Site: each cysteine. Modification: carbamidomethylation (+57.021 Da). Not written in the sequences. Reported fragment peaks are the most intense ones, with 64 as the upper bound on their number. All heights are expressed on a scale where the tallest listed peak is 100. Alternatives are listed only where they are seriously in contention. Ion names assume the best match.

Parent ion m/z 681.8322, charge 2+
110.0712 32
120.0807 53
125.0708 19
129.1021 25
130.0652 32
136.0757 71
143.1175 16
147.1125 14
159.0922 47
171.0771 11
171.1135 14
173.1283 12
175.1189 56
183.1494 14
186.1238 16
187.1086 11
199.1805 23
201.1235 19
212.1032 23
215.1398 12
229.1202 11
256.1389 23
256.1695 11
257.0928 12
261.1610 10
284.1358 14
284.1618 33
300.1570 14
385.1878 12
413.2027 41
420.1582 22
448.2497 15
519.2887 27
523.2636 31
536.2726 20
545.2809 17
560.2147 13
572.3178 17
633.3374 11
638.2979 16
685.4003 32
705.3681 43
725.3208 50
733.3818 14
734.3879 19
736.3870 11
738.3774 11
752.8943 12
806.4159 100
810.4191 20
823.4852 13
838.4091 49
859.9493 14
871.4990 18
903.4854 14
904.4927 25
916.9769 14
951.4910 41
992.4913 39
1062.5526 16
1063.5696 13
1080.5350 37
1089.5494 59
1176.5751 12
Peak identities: 806.4159 y7, 1089.5494 y9, 175.1189 y1, 159.0922 Imm-W, 705.3681 y6, 992.4913 y8, 519.2887 y5, 536.2726 y9-H2O^2+, 545.2809 y9^2+, 448.2497 y4, 1176.5751 y10, 385.1878 PWT internal
Proposed peptides:
1. WSPWTWASSVR (99%)
Precursor mass error: -1.3 ppm; Matched intensity: 29%; Bonds covered: 8 of 10; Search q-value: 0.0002; Protein match: Semaphorin-3C (SEMA3C, Q99985)

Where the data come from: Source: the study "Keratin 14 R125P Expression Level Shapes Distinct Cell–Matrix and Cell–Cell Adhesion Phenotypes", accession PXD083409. Sample origin: Homo sapiens. Recorded for this sample: material: integrin adhesion complexes from keratinocytes; time: 72 h culture; extract: DTBP-crosslinked integrin adhesion complex isolation, in-gel trypsin digestion. Enzymatic digestion was performed using trypsin. Acquired on Q Exactive HF.